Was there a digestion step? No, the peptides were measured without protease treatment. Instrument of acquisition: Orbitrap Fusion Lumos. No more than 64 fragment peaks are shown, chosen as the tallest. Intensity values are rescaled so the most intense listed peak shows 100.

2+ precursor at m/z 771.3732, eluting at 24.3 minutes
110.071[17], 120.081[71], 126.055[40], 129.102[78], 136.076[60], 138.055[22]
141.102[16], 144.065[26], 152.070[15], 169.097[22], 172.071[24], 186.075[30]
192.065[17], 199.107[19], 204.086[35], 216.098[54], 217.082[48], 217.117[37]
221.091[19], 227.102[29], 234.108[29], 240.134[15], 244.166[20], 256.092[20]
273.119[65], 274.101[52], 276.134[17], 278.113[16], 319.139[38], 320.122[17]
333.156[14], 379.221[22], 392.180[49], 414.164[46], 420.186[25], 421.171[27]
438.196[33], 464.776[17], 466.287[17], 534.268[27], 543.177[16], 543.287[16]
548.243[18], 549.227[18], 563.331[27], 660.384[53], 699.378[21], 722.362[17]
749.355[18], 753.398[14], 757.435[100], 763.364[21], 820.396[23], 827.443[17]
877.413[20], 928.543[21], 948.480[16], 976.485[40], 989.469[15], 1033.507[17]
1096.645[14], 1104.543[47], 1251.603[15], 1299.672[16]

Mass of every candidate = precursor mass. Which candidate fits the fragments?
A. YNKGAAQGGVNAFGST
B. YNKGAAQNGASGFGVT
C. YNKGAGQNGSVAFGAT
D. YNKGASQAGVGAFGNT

Final answer: D, YNKGASQAGVGAFGNT. The counts of b and y ions that match are 2 for A, 2 for B, 2 for C and 11 for D.

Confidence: 99%
Fragment ions: 120.081 is imm F, 136.076 is imm Y, 216.098 is y2-H2O, 217.082 is y2-NH3, 234.108 is y2, 273.119 is y3-H2O, 274.101 is y3-NH3, 276.134 is int(GAF), 278.113 is b2, 319.139 is int(FGN), 333.156 is int(GAFG), 420.186 is y4-H2O, 421.171 is y4-NH3, 438.196 is y4, 534.268 is b5, 548.243 is y6-H2O, 549.227 is y6-NH3, 749.355 is b7, 820.396 is b8, 877.413 is b9, 976.485 is b10, 1033.507 is b11, 1104.543 is b12, 1251.603 is b13